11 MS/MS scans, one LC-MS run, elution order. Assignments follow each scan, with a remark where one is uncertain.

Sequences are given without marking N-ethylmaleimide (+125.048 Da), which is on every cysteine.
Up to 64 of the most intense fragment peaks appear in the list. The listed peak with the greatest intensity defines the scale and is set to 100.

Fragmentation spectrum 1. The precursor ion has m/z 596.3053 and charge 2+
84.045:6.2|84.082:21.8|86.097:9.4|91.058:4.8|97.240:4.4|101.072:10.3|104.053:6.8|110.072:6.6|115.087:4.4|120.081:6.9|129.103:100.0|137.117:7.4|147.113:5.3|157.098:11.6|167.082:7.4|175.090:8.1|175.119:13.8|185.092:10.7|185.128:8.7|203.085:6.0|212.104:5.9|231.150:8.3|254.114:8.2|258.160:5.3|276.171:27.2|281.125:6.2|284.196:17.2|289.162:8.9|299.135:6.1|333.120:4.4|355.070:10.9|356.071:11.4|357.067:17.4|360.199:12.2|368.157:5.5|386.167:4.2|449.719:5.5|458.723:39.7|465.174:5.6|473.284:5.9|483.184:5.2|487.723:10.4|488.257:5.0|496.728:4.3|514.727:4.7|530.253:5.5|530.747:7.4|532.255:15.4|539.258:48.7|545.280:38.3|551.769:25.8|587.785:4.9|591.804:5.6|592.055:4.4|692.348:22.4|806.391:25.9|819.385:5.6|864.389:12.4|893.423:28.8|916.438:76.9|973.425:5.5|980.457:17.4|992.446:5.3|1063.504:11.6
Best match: KFPGTDSGPTGK (75%)
Explained peaks: 84.082 [imm K-NH3] | 120.081 [imm F] | 129.103 [y1-H2O] | 147.113 [y1] | 258.160 [b2-H2O] | 276.171 [b2] | 449.719 [y10-H2O^2] | 458.723 [y10^2] | 532.255 [y11^2] | 587.785 [precursor-NH3^2] | 819.385 [y9] | 916.438 [y10] | 1063.504 [y11]
Likely interfering peptide: GGPSSNFGQANR (2+, m/z 596.28): 175.119 [y1] | 212.104 [b3] | 289.162 [y2] | 299.135 [b4] | 360.199 [y3] | 386.167 [b5] | 488.257 [y4] | 545.280 [y5] | 692.348 [y6] | 806.391 [y7] | 893.423 [y8] | 980.457 [y9]

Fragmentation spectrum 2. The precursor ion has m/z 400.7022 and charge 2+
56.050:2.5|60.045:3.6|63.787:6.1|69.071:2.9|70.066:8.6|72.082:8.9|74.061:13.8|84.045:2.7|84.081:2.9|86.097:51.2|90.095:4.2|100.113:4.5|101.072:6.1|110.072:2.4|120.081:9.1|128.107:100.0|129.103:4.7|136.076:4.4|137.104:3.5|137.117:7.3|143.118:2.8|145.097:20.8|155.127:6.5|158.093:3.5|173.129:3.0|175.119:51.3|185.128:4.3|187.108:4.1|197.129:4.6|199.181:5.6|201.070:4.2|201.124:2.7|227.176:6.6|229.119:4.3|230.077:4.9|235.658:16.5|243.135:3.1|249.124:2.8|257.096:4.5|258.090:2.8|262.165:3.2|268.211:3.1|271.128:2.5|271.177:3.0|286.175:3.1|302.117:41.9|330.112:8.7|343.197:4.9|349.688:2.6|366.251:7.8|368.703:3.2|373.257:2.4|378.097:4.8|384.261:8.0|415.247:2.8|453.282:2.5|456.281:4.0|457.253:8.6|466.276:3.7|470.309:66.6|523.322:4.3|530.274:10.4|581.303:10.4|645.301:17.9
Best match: unknown

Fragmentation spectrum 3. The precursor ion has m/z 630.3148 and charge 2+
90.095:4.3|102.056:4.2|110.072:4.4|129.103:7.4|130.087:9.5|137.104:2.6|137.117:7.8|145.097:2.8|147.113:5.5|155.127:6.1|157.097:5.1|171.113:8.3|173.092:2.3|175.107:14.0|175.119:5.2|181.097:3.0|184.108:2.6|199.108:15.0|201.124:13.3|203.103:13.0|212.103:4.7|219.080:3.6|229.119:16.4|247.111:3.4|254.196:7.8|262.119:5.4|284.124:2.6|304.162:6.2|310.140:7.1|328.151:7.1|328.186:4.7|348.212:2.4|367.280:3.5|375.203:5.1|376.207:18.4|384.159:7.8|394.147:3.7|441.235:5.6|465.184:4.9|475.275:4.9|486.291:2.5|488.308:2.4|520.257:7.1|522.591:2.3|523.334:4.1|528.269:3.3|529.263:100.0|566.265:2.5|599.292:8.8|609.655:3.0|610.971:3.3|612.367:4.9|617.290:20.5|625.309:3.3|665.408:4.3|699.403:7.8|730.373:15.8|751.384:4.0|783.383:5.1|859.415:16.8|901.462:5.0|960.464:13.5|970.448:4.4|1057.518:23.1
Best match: TTPTELSPEER (90%)
Matched intensity: 54%; Source protein: Caper, isoform A (Caper, Q9VM49)
Explained peaks: 102.056 [imm E] | 171.113 [int(TP-CO)] | 175.107 [a2] | 175.119 [y1] | 181.097 [int(TP-H2O)] | 199.108 [int(TP)] | 201.124 [int(LS)] | 203.103 [b2] | 304.162 [y2] | 310.140 [int(PTE-H2O)] | 328.151 [int(PTE)] | 441.235 [int(PTEL)] | 520.257 [y9-H2O^2] | 528.269 [int(PTELS)] | 529.263 [y9^2] | 617.290 [y5] | 859.415 [y7] | 960.464 [y8] | 1057.518 [y9]

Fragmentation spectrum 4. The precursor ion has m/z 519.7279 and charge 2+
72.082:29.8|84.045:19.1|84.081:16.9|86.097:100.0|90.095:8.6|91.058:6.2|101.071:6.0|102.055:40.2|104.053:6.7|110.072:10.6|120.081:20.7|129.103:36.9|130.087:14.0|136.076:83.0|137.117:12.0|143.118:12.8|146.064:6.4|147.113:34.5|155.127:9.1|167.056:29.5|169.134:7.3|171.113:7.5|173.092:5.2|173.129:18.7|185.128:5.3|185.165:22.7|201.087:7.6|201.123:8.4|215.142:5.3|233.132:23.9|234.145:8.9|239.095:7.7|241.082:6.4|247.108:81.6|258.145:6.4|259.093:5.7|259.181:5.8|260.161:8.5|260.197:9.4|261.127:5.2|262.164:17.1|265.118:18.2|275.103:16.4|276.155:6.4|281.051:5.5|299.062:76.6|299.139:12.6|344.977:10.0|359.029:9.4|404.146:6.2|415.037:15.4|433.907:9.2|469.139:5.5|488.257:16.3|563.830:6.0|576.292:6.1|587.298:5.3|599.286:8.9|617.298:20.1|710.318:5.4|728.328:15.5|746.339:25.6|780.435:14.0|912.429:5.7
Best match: EYEECIK (95%)
Matched intensity: 44%; Source protein: Stress-induced-phosphoprotein 1 (Stip1, Q9VPN5)
Explained peaks: 84.045 [imm E-H2O] | 84.081 [imm K-NH3] | 86.097 [imm L/I] | 102.055 [a1] | 129.103 [y1-H2O] | 130.087 [y1-NH3] | 136.076 [imm Y] | 147.113 [y1] | 260.197 [y2] | 265.118 [a2] | 275.103 [b2-H2O] | 404.146 [b3-H2O] | 488.257 [y3] | 599.286 [y4-H2O] | 617.298 [y4] | 728.328 [y5-H2O] | 746.339 [y5]

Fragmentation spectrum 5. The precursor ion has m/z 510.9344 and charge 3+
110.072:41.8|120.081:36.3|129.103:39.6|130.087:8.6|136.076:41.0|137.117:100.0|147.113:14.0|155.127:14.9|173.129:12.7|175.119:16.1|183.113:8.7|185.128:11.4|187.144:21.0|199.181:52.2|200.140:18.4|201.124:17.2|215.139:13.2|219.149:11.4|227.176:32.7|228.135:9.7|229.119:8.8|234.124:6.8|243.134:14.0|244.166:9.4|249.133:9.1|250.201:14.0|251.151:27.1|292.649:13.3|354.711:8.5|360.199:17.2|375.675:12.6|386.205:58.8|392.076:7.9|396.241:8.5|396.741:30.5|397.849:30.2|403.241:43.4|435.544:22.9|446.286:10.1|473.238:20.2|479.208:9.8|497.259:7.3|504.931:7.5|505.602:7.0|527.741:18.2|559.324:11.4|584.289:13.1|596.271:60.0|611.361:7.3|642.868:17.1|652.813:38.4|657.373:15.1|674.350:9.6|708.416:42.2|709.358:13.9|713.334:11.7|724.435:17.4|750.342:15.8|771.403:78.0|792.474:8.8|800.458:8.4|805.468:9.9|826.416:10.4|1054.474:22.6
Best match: ILLHCIESHANR (99%)
Matched intensity: 35%; Source protein: tRNA (guanine(26)-N(2))-dimethyltransferase (Trm1, Q9VK89)
Explained peaks: 110.072 [imm H] | 175.119 [y1] | 199.181 [a2] | 227.176 [b2] | 249.133 [y4^2] | 292.649 [y5^2] | 360.199 [y3] | 397.849 [y9^3] | 435.544 [y10^3] | 473.238 [y11^3] | 479.208 [int(LHC)] | 497.259 [y4] | 504.931 [precursor-H2O^3] | 527.741 [y8^2] | 584.289 [y5] | 596.271 [y9^2] | 652.813 [y10^2] | 709.358 [y11^2] | 713.334 [y6] | 826.416 [y7] | 1054.474 [y8]
Likely interfering peptide: NLAKPSLPPVTVHR (3+, m/z 510.31): 228.135 [b2] | 611.361 [y5] | 708.416 [y6] | 724.435 [b7] | 805.468 [y7]

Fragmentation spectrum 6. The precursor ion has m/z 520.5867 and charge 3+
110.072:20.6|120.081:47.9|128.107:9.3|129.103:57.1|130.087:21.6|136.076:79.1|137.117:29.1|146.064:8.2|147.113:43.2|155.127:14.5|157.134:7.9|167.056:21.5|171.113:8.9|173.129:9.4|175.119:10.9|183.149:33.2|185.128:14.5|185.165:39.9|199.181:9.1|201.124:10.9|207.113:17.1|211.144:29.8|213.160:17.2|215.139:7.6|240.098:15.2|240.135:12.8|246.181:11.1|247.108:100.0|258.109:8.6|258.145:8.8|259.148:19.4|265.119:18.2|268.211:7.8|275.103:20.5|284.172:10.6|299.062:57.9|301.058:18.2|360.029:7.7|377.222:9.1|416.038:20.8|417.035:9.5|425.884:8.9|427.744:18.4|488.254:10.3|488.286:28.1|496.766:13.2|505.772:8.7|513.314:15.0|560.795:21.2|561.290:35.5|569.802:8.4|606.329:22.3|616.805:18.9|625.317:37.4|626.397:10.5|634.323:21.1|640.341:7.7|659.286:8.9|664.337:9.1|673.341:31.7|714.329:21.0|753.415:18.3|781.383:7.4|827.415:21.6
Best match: EYEQEKFTQMVK (99%)
Matched intensity: 37%
Explained peaks: 120.081 [imm F] | 129.103 [y1-H2O] | 130.087 [y1-NH3] | 136.076 [imm Y] | 147.113 [y1] | 246.181 [y2] | 265.119 [a2] | 275.103 [b2-H2O] | 377.222 [y3] | 488.254 [y4-NH3] | 496.766 [y8-H2O^2] | 505.772 [y8^2] | 560.795 [y9-H2O^2] | 561.290 [y9-NH3^2] | 569.802 [y9^2] | 606.329 [y5] | 625.317 [y10-H2O^2] | 634.323 [y10^2]

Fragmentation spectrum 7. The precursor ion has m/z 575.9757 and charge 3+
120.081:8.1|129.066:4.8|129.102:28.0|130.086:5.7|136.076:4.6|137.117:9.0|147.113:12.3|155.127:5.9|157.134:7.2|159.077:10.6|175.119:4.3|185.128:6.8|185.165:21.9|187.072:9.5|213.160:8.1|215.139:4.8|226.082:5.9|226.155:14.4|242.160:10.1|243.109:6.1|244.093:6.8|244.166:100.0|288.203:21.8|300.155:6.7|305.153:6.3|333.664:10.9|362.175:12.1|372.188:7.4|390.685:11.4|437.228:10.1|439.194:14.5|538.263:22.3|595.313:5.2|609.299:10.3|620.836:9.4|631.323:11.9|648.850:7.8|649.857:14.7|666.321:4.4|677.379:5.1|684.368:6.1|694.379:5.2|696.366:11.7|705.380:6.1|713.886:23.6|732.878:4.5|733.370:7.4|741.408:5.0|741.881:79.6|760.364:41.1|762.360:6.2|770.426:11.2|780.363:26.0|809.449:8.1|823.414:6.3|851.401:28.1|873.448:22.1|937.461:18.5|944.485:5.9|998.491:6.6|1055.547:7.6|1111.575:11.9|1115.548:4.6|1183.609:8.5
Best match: DAIQAVRDEIKQDPK (95%)
Matched intensity: 43%; Source protein: Signal recognition particle subunit SRP68 (Srp68, Q9VSS2)
Explained peaks: 129.102 [y1-H2O] | 130.086 [y1-NH3] | 147.113 [y1] | 159.077 [a2] | 187.072 [b2] | 226.155 [y2-H2O] | 244.166 [y2] | 300.155 [b3] | 372.188 [int(KQD)] | 649.857 [y11^2] | 684.368 [b12^2] | 705.380 [y12-NH3^2] | 713.886 [y12^2] | 732.878 [b13-H2O^2] | 733.370 [b13-NH3^2] | 741.881 [b13^2] | 770.426 [y13^2] | 998.491 [b9] | 1111.575 [b10]

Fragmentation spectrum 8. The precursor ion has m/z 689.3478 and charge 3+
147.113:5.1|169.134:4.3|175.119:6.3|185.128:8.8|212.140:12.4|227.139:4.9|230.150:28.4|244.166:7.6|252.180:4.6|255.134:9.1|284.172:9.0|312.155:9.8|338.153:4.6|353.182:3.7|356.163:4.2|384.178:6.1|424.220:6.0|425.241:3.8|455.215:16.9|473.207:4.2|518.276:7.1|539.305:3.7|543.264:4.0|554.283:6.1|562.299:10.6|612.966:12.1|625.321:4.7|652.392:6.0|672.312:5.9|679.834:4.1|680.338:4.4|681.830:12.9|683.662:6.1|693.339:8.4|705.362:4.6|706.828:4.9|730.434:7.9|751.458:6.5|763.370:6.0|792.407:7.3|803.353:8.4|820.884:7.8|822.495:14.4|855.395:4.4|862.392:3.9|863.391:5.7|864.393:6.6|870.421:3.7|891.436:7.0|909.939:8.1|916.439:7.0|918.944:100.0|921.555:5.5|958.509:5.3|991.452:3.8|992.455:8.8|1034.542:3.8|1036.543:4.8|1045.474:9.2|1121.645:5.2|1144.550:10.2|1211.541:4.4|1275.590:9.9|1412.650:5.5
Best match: TKPVDLHMVELMEMQHK (99%)
Matched intensity: 52%; Source protein: Chaperonin containing TCP1 subunit 6 (CCT6, Q9VXQ5)
Explained peaks: 147.113 [y1] | 212.140 [b2-H2O] | 230.150 [b2] | 284.172 [y2] | 312.155 [int(PVD)] | 425.241 [int(PVDL)] | 562.299 [int(PVDLH)] | 612.966 [y15^3] | 672.312 [y5] | 693.339 [int(PVDLHM)] | 706.828 [y11^2] | 763.370 [y12^2] | 803.353 [y6] | 820.884 [y13^2] | 870.421 [y14^2] | 909.939 [y15-H2O^2] | 916.439 [y7] | 918.944 [y15^2] | 1045.474 [y8] | 1144.550 [y9] | 1275.590 [y10] | 1412.650 [y11]

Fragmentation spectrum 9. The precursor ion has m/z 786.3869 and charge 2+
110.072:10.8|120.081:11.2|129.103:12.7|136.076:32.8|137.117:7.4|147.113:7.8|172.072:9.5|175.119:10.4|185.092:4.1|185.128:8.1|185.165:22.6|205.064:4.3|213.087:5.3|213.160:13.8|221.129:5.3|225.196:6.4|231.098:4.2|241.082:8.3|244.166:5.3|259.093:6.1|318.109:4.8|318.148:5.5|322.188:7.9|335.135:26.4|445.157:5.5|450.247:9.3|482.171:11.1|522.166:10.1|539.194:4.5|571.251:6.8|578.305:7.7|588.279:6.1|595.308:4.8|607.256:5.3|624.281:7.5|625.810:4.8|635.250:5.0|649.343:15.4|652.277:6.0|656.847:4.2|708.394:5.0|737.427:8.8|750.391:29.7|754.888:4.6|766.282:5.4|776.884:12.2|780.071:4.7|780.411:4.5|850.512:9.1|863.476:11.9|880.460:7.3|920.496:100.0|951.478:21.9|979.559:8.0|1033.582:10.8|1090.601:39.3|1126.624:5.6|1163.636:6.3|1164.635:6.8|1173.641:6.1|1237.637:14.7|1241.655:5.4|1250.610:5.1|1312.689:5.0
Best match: NGYM(+15.99)GIGLTAQQFR (99%)
Matched intensity: 59%
Explained peaks: 120.081 [imm F] | 136.076 [imm Y] | 172.072 [b2] | 175.119 [y1] | 205.064 [int(M(+15.99)G)] | 318.109 [b3-NH3] | 318.148 [int(M(+15.99)GI)] | 322.188 [y2] | 335.135 [b3] | 450.247 [y3] | 482.171 [b4] | 522.166 [b5-NH3] | 539.194 [b5] | 578.305 [y4] | 588.279 [b6-CH4SO] | 624.281 [a6] | 635.250 [b6-NH3] | 649.343 [y5] | 652.277 [b6] | 750.391 [y6] | 863.476 [y7] | 920.496 [y8] | 1033.582 [y9] | 1090.601 [y10] | 1173.641 [y11-CH4SO] | 1237.637 [y11]

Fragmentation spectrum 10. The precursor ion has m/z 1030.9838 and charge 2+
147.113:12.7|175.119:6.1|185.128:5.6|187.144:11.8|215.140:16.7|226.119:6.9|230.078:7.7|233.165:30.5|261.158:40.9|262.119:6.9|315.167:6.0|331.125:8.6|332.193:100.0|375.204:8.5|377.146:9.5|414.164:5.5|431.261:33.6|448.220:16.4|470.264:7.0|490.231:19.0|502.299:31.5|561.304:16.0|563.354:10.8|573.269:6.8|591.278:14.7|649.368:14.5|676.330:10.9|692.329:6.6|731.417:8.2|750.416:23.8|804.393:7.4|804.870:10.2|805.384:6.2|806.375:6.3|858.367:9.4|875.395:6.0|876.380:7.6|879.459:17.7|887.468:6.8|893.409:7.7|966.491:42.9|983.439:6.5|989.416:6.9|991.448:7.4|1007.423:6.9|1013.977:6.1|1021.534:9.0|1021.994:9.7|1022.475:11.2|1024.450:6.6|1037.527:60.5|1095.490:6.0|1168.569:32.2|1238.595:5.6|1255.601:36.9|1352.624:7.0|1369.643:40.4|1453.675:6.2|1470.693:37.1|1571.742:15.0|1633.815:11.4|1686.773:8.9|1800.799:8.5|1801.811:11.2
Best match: LFNDTTNSMASETFAVANK (99%)
Matched intensity: 75%; Source protein: Ran GTPase-activating protein (RanGAP, Q9VIW3)
Explained peaks: 147.113 [y1] | 230.078 [int(ND)] | 233.165 [a2] | 261.158 [b2] | 262.119 [int(FN)] | 315.167 [y3-NH3] | 331.125 [int(NDT)] | 332.193 [y3] | 375.204 [b3] | 377.146 [int(FND)] | 431.261 [y4] | 490.231 [b4] | 502.299 [y5] | 573.269 [b5-H2O] | 591.278 [b5] | 649.368 [y6] | 692.329 [b6] | 750.416 [y7] | 806.375 [b7] | 875.395 [b8-H2O] | 876.380 [b8-NH3] | 879.459 [y8] | 893.409 [b8] | 966.491 [y9] | 1007.423 [b9-NH3] | 1022.475 [precursor-NH3^2] | 1024.450 [b9] | 1037.527 [y10] | 1095.490 [b10] | 1168.569 [y11] | 1255.601 [y12] | 1352.624 [y13-NH3] | 1369.643 [y13] | 1453.675 [y14-NH3] | 1470.693 [y14] | 1571.742 [y15] | 1686.773 [y16]

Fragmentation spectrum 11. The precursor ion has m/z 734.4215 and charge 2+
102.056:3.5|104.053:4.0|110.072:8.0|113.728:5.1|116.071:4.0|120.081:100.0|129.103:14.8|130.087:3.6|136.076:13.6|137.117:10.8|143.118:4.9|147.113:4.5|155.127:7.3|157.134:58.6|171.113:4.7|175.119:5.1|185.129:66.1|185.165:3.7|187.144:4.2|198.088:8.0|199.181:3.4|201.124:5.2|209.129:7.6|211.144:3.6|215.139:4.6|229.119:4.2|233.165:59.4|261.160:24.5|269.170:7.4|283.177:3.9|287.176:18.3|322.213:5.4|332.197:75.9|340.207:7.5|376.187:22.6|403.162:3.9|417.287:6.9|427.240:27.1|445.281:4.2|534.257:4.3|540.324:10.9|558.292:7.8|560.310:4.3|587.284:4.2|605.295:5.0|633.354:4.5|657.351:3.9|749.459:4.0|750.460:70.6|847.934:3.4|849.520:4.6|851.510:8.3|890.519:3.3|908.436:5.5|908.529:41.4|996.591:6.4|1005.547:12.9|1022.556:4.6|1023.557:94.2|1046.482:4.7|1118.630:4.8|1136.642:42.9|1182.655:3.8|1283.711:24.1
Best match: not identified

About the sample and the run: The sample derives from Drosophila melanogaster. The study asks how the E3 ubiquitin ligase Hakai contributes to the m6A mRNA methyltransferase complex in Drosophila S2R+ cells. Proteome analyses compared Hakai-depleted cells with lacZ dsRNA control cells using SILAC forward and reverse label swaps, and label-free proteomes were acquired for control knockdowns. The sample: strain: S2R+; material: cells; silac mix: Hakai knockdown (heavy) vs lacZ control knockdown (light), forward. Protein digestion was performed with trypsin. Fragmentation was carried out by HCD, with Q Exactive Plus as the instrument.